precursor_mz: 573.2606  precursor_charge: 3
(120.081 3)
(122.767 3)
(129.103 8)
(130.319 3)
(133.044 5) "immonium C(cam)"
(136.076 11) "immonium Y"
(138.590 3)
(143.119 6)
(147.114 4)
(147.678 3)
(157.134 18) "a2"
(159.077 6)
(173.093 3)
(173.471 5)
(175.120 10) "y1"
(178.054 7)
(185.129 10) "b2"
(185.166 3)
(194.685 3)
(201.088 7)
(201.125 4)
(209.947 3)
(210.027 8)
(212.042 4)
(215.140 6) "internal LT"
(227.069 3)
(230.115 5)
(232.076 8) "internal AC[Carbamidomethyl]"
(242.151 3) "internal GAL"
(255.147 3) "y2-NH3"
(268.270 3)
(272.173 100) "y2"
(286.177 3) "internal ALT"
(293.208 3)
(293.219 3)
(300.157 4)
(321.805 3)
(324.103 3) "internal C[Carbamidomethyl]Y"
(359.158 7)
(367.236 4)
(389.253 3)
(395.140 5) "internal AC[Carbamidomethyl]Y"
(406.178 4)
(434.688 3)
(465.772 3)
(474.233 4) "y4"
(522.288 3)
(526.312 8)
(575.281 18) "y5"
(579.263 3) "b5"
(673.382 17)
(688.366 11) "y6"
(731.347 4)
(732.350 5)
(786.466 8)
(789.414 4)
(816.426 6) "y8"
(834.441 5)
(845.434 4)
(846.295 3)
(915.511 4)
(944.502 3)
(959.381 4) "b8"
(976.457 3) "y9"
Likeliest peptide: AIAC[Carbamidomethyl]YYC[Carbamidomethyl]GALTSDPR
Certainty: 99%
Error: -0.0 ppm
Matched intensity: 54%
Bonds covered: 10 of 14
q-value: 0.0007
Source protein: Uncharacterized protein (KsCSTR_32730, Q1Q4L1)
Measured neutral mass: 1716.760 Da

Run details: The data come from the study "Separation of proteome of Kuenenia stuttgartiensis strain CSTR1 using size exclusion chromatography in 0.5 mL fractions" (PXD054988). The sample was obtained from Candidatus Kuenenia stuttgartensis. Cell extract of the anammox bacterium Kuenenia stuttgartiensis strain CSTR1 was separated by size exclusion chromatography into 0.5 mL fractions. Each fraction and the crude extract were analysed by shotgun proteomics to map protein elution profiles. Recorded for this sample: run type: fraction series; strain: CSTR1; material: cell extract; extract: size exclusion fraction F4 (0.5 mL); fraction: F4. The peptides come from proteins digested with trypsin. Instrument and fragmentation method: Orbitrap Fusion, HCD.